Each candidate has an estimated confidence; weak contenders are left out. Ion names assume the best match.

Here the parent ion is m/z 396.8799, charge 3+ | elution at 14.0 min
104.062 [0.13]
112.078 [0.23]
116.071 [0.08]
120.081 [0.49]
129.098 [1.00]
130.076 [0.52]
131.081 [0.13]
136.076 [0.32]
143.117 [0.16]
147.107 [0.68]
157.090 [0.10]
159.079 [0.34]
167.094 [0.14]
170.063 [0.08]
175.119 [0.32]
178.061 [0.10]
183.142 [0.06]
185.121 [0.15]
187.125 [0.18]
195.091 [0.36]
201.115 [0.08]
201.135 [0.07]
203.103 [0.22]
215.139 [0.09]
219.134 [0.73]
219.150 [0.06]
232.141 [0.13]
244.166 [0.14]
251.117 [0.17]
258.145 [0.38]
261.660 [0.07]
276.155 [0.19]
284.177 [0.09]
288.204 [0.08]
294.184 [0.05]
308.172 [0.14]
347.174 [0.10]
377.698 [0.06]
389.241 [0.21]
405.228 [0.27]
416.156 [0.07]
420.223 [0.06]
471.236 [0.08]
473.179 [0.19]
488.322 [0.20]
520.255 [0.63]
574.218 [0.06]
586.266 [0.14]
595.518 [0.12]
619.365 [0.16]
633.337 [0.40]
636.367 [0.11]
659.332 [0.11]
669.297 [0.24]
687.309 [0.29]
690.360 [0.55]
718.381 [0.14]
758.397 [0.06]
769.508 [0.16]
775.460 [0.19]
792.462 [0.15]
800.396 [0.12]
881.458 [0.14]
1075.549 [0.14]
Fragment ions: 276.155 is y2; 389.241 is y3; 881.458 is y7; 1075.549 is y9; 308.172 is b3; 471.236 is b4; 586.266 is b5; 687.309 is b6; 800.396 is b7; 258.145 is y2-H2O; 669.297 is b6-H2O; 143.117 is a2; 136.076 is imm Y
Likeliest peptide: LGHYDTLIQ[Deamidated]K (95%)
Mods: deamidation on Q9
Elemental formula: C54H85N13O17
Calculated monoisotopic mass: 1187.6186 Da
Precursor mass error: -0.6 ppm
Intensity explained: 19%
Bonds covered: 7 of 9
Neutral mass: 1187.618 Da
Order not fixed by the main ion series: G2-H3, Q9-K10

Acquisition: Digestion protease: trypsin.